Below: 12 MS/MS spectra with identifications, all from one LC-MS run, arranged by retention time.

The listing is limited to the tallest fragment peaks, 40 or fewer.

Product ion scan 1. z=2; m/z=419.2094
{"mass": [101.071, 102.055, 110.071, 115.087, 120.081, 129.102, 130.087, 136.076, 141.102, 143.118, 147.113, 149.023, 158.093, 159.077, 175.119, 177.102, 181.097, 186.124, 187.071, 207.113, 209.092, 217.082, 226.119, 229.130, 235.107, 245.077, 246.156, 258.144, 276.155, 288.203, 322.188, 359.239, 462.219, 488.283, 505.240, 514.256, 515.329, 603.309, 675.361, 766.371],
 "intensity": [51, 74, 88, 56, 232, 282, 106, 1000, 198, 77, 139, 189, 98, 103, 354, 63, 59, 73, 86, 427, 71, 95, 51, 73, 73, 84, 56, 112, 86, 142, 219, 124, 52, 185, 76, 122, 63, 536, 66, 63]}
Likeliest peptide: AYDEIAR - very high
Theoretical neutral mass: 836.4028 Da | Stretches of unproven order: none
Identified fragments:
mz,ion
102.055,Imm-E
136.076,Imm-Y
158.093,y1-NH3+
175.119,y1+
207.113,a2+
217.082,int. DE-CO
229.130,y2-NH3+
235.107,b2+
245.077,int. DE
246.156,y2+
359.239,y3+
488.283,y4+
603.309,y5+
766.371,y6+

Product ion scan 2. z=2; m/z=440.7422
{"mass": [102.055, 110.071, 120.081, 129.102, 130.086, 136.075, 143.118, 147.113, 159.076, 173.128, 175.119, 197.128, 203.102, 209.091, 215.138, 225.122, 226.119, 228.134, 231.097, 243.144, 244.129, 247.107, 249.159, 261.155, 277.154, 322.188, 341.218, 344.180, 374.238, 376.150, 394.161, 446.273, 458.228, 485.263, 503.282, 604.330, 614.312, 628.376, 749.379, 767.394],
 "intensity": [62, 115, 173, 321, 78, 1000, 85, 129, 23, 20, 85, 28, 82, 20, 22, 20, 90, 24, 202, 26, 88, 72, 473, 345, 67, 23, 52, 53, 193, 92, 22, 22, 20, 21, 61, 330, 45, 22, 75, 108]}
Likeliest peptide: LYTEINK - very high
Theoretical neutral mass: 879.4702 Da | Stretches of unproven order: none
Identified fragments:
mz,ion
102.055,Imm-E
129.102,y1-H2O+
130.086,y1-NH3+
136.075,Imm-Y
147.113,y1+
203.102,int. TE-CO
228.134,int. IN
231.097,int. TE
243.144,y2-H2O+
244.129,y2-NH3+
249.159,a2+
261.155,y2+
277.154,b2+
344.180,int. TEI
374.238,y3+
376.150,int. YTE-H2O
394.161,int. YTE
503.282,y4+
604.330,y5+
749.379,y6-H2O+
767.394,y6+

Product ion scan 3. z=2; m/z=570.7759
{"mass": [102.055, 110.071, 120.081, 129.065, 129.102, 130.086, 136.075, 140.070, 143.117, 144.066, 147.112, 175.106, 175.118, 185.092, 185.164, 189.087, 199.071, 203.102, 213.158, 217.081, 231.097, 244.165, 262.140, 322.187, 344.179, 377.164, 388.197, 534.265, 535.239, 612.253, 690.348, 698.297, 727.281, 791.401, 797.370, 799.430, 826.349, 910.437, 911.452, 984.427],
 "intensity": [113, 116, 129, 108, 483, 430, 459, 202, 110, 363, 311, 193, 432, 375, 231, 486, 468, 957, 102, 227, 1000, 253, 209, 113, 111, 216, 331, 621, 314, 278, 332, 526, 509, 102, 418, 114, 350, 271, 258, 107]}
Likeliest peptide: TEIVYSADDK - very high
Theoretical neutral mass: 1139.5346 Da | Stretches of unproven order: T1-E2, S6-A7
Identified fragments:
mz,ion
102.055,Imm-E
129.102,y1-H2O+
130.086,y1-NH3+
136.075,Imm-Y
147.112,y1+
185.164,int. IV-CO
203.102,a2+
213.158,int. IV
231.097,b2+
262.140,y2+
344.179,b3+
377.164,y3+
535.239,y5+
698.297,y6+
797.370,y7+
910.437,y8+

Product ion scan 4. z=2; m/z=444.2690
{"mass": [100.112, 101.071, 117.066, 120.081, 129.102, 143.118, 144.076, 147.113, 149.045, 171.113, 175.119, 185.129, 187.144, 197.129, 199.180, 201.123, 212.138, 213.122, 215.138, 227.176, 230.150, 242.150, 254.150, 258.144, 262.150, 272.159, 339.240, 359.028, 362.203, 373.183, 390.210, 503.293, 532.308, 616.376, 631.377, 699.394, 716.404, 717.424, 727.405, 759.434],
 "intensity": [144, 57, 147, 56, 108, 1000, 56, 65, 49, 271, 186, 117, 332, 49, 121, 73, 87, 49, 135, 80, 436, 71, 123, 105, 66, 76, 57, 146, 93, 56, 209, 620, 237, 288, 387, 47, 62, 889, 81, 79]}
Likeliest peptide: AVTLLQSR - very high
Theoretical neutral mass: 886.5236 Da | Stretches of unproven order: A1-V2
Identified fragments:
mz,ion
101.071,Imm-Q
143.118,a2+
171.113,b2+
175.119,y1+
187.144,int. TL-CO
197.129,int. TL-H2O
199.180,int. LL-CO
201.123,int. VT
215.138,int. TL
227.176,int. LL
242.150,int. LQ
254.150,b3-H2O+
262.150,y2+
272.159,b3+
373.183,y3-NH3+
390.210,y3+
503.293,y4+
616.376,y5+
717.424,y6+

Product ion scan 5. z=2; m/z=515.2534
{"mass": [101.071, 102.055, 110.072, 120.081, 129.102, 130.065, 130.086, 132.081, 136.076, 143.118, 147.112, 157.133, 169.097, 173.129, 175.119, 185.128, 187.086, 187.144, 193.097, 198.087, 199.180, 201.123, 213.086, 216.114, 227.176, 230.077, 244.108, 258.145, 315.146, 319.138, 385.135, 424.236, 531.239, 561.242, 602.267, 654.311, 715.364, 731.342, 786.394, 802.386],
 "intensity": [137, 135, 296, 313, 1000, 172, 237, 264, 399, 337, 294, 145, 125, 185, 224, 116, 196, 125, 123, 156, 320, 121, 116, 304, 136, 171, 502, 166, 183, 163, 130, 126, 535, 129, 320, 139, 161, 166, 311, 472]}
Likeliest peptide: GWAIAPDGDK - very high
Theoretical neutral mass: 1028.4927 Da | Stretches of unproven order: G1-W2, P6-D9
Identified fragments:
mz,ion
129.102,y1-H2O+
130.086,y1-NH3+
147.112,y1+
216.114,a2+
244.108,b2+
315.146,b3+
385.135,int. PDGD
531.239,y5+
602.267,y6+
715.364,y7+
786.394,y8+

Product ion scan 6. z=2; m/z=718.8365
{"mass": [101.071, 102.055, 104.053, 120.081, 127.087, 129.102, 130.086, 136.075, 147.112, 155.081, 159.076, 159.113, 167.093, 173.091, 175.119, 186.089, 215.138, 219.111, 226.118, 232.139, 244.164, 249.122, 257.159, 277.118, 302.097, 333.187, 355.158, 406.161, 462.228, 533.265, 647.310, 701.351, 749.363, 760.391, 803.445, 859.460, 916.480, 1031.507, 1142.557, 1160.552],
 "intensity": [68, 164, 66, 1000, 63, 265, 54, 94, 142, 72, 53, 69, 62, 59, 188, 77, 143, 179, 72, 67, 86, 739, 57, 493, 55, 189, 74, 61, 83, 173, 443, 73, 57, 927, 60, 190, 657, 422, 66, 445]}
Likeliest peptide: FEEDGVLNAETGR - very high
Theoretical neutral mass: 1435.6579 Da | Stretches of unproven order: F1-E2
Identified fragments:
mz,ion
102.055,Imm-E
120.081,Imm-F
159.076,int. TG
175.119,y1+
186.089,int. NA
232.139,y2+
249.122,a2+
277.118,b2+
302.097,int. EDG
333.187,y3+
406.161,b3+
462.228,y4+
533.265,y5+
647.310,y6+
760.391,y7+
859.460,y8+
916.480,y9+
1031.507,y10+
1160.552,y11+

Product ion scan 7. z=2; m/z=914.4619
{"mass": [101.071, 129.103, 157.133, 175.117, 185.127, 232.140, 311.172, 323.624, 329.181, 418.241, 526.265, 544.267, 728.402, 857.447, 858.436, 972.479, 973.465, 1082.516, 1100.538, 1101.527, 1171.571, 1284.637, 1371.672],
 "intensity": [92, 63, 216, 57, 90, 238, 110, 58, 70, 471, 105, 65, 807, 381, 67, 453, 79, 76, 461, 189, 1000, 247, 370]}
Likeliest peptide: AIGSQSLAQDEPNVSVGR - very high
Theoretical neutral mass: 1826.9123 Da | Stretches of unproven order: A1-I2, G3-S4, P12-V14, S15-V16
Identified fragments:
mz,ion
101.071,Imm-Q
157.133,a2+
175.117,y1+
185.127,b2+
232.140,y2+
311.172,b4-H2O+
329.181,b4+
418.241,y4+
526.265,b6-H2O+
544.267,b6+
728.402,b8+
857.447,y8+
972.479,y9+
1082.516,b11-H2O+
1100.538,b11+
1171.571,y11+
1284.637,y12+
1371.672,y13+

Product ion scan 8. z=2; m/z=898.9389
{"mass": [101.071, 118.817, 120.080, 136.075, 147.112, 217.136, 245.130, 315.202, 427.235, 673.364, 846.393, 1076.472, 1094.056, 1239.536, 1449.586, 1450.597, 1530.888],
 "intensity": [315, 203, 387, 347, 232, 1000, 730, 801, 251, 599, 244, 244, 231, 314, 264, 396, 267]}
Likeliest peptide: MIVTLYTESQNSDPAK - high
Theoretical neutral mass: 1795.8662 Da | Stretches of unproven order: M1-I2, V3-L5, T7-E8, S9-D13, P14-A15
Identified fragments:
mz,ion
101.071,Imm-Q
136.075,Imm-Y
147.112,y1+
217.136,a2+
245.130,b2+
315.202,y3+
427.235,b4-H2O+
846.393,y8+
1076.472,y10+
1239.536,y11+

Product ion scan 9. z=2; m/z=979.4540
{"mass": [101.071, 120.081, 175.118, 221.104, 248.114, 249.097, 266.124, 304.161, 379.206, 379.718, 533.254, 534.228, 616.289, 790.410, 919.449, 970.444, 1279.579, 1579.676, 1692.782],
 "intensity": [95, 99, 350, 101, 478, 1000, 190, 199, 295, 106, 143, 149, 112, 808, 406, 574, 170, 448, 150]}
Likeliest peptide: QHIGDQC[+57.0215]SIEPLFEER - high
Theoretical neutral mass: 1956.9000 Da | Stretches of unproven order: Q1-H2, G4-Q6, C7-I9, P11-E14
Identified fragments:
mz,ion
101.071,a1+
120.081,Imm-F
175.118,y1+
248.114,b2-H2O+
249.097,b2-NH3+
266.124,b2+
304.161,y2+
379.206,b3+
534.228,b5-NH3+
790.410,y6+
919.449,y7+
970.444,prec-H2O++
1279.579,y10+
1579.676,y13+
1692.782,y14+

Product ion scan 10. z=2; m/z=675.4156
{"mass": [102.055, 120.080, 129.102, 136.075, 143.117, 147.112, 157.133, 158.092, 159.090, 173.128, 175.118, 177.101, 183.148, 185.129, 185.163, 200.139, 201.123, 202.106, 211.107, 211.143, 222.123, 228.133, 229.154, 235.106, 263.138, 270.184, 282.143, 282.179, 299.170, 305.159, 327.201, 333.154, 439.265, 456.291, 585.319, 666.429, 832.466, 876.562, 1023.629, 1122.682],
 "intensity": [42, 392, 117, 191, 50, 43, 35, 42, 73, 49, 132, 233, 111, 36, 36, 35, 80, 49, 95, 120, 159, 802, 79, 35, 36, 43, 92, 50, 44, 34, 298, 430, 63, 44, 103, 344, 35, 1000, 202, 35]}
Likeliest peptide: LNVFPIPLPALR - very high
Theoretical neutral mass: 1348.8231 Da | Stretches of unproven order: L1-N2, P5-I6, P7-L8, P9-L11
Identified fragments:
mz,ion
120.080,Imm-F
157.133,int. AL-CO
158.092,y1-NH3+
175.118,y1+
183.148,int. PI-CO
185.129,int. AL
200.139,a2+
211.107,b2-NH3+
211.143,int. PI
228.133,b2+
282.179,int. LPA
327.201,b3+
439.265,y4-NH3+
456.291,y4+
666.429,y6+
876.562,y8+
1023.629,y9+

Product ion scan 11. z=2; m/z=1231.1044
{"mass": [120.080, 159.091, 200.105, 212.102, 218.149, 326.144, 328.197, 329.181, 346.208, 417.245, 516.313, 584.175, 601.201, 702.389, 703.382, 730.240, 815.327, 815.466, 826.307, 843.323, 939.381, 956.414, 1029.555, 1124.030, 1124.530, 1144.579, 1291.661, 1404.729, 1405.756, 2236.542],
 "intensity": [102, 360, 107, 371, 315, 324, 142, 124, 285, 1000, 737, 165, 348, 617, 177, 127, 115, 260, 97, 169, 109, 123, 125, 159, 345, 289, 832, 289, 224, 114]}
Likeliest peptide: LTPNNC[+57.0215]DELLFDDVLWVAQAK - very high
Theoretical neutral mass: 2460.1995 Da | Stretches of unproven order: L1-T2, P3-D7, E8-L9, D13-V14, A20-K21
Identified fragments:
mz,ion
120.080,Imm-F
159.091,Imm-W
212.102,int. PN
218.149,y2+
326.144,int. PNN
328.197,y3-H2O+
329.181,y3-NH3+
346.208,y3+
417.245,y4+
516.313,y5+
601.201,int. PNNC[+57.0215]D
702.389,y6+
730.240,int. PNNC[+57.0215]DE
815.327,b7+
815.466,y7+
1029.555,y9+
1124.030,y19++
1124.530,y19++ 13C
1144.579,y10+
1291.661,y11+
1404.729,y12+

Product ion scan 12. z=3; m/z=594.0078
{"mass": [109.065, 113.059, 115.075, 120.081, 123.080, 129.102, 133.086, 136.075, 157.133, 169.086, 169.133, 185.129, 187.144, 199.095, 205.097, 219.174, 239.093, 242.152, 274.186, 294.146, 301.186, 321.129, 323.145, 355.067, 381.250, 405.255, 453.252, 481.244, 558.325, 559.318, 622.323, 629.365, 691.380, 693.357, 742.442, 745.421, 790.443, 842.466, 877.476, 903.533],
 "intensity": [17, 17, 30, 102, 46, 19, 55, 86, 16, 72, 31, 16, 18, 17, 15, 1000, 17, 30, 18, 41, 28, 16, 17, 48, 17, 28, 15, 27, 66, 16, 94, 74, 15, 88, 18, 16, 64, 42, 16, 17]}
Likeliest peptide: FGYILPVLALAGSLAM[+15.9949]K - very high
Theoretical neutral mass: 1779.0005 Da | Stretches of unproven order: F1-G2, Y3-I4, L5-P6, A9-L10, G12-A15, M16-K17
Identified fragments:
mz,ion
120.081,Imm-F
129.102,y1-H2O+
136.075,Imm-Y
205.097,b2+
294.146,y2+
301.186,y3-CH4SO+
381.250,int. PVLA
453.252,a4+
481.244,b4+
558.325,y6-CH4SO+
622.323,y6+
629.365,y7-CH4SO+
691.380,b6+
693.357,y7+
742.442,y8-CH4SO+
790.443,b7+
877.476,y9+
903.533,b8+

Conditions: The proteins underwent trypsin digestion. Fragment spectra were generated by HCD and measured on Q Exactive.